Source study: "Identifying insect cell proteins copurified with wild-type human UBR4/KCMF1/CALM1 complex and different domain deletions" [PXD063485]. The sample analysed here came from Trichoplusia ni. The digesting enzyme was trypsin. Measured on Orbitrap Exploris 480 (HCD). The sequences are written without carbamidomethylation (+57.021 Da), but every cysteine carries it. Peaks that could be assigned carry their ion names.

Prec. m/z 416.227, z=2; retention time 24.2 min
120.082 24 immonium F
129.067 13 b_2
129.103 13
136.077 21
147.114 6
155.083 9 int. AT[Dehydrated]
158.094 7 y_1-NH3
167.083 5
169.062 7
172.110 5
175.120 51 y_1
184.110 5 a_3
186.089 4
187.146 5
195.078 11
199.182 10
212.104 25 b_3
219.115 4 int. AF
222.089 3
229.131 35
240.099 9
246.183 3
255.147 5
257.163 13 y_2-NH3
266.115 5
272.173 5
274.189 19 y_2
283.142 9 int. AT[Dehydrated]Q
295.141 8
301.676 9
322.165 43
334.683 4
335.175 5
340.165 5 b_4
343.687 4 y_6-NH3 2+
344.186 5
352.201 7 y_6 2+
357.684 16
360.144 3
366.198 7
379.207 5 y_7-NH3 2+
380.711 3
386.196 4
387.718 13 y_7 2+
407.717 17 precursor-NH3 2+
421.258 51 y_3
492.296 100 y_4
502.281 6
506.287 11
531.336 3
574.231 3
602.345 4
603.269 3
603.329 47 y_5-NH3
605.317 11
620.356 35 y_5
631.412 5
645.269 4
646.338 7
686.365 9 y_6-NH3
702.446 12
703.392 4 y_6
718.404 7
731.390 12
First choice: GAT[Dehydrated]QAFVR [90%]
Mods: dehydration on T3
Elemental formula: C37H58N12O10
From protein: Kinesin-like protein KIF20B isoform X1 (LOC113499871, A0A7E5W7P1)
Residues: 284-291
Protein's organism: Trichoplusia ni
Observed mass: 830.439 Da
Residues whose order the peaks leave open: none